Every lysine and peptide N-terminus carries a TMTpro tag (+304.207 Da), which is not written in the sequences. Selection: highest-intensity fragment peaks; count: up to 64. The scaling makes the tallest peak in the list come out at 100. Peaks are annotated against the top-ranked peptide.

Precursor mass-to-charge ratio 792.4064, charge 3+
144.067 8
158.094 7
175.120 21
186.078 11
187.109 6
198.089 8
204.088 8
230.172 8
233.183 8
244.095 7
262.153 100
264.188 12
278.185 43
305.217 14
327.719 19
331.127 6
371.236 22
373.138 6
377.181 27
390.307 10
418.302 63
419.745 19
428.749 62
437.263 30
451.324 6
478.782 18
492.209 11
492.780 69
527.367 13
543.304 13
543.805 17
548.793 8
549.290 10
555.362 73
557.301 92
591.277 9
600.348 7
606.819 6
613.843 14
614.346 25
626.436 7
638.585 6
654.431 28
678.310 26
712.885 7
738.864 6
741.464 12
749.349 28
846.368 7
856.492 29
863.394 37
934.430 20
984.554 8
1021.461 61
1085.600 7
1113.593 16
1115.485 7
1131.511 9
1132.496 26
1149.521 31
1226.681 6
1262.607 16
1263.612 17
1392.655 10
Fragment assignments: 175.12 (y1), 262.15 (y2), 377.18 (y3), 492.21 (y4), 591.28 (y5), 678.31 (y6), 749.35 (y7), 863.39 (y8), 934.43 (y9), 1021.46 (y10), 1149.52 (y11), 1262.61 (y12), 418.30 (b1), 555.36 (b2), 278.19 (b2++), 654.43 (b3), 327.72 (b3++), 741.46 (b4), 371.24 (b4++), 856.49 (b5), 428.75 (b5++), 984.55 (b6), 492.78 (b6++), 1113.59 (b7), 557.30 (b7++), 1226.68 (b8), 613.84 (b8++), 158.09 (y1-NH3), 846.37 (y8-NH3), 1131.51 (y11-H2O), 1132.50 (y11-NH3), 419.75 (b5-H2O++), 548.79 (b7-NH3++), 390.31 (a1), 527.37 (a2), 626.44 (a3), 1085.60 (a7), 187.11 (int VS), 244.10 (int DQ), 331.13 (int SDQ), 373.14 (int DQE), 305.22 (tag ion), 549.29 (b7-NH3++ isotope), 1263.61 (y12 isotope)
Leading candidate: IHVSDQELQSANASVDDSR [99%]
Modified residues: only the fixed ones
Monoisotopic mass: 2374.1685 Da
Matched intensity: 84%
Backbone bonds with an ion: 18 of 18
Species: Mus musculus
Precursor neutral mass: 2374.197 Da
Residues the ladder does not order: none

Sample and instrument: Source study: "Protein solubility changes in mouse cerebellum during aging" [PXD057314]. The sample was prepared from Mus musculus. Conditions of this sample: run type: fraction series; material: cerebellum; fraction: 42. Digest: trypsin. Tandem mass spectra were obtained on Orbitrap Exploris 480 by means of HCD fragmentation.